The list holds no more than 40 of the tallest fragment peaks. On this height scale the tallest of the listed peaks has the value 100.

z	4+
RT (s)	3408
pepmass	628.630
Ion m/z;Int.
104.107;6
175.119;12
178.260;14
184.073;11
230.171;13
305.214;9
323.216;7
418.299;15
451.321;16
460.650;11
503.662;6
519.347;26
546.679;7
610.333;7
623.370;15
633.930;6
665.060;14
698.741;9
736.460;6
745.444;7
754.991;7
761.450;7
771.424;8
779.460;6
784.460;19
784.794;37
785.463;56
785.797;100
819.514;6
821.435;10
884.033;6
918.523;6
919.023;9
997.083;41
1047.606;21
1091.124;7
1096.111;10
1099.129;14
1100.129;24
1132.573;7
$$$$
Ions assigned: y1 = 175.12 | intact tag = 305.21 | b1 = 418.30 | y6^3 = 460.65 | y7^3 = 503.66 | b2 = 519.35 | y8^3 = 546.68 | y5^2 = 633.93 | y11^3 = 665.06 | y12^3 = 698.74 | b4 = 745.44 | y7^2 = 754.99 | y8^2 = 819.51 | y9^2 = 884.03 | y11^2 = 997.08 | y12^2 = 1047.61 | b7 = 1132.57
Peptide call: [TMTpro]-LTPEEEEILNK[TMTpro]K[TMTpro]R 99%
Elemental formula: C93[13C]21H194N22[15N]6O33
Calculated mass: 2510.4890 Da
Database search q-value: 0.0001
Taxon: Mus musculus
Observed mass: 2510.491 Da
Residues whose order the peaks leave open: P3-E4, L9-K12

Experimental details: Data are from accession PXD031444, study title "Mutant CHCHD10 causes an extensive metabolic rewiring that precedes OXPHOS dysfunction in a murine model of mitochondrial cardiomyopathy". Organism of origin: Mus musculus. Conditions of this sample: material: heart. The protease used was trypsin. Acquisition details: instrument Orbitrap Fusion Lumos, fragmentation HCD.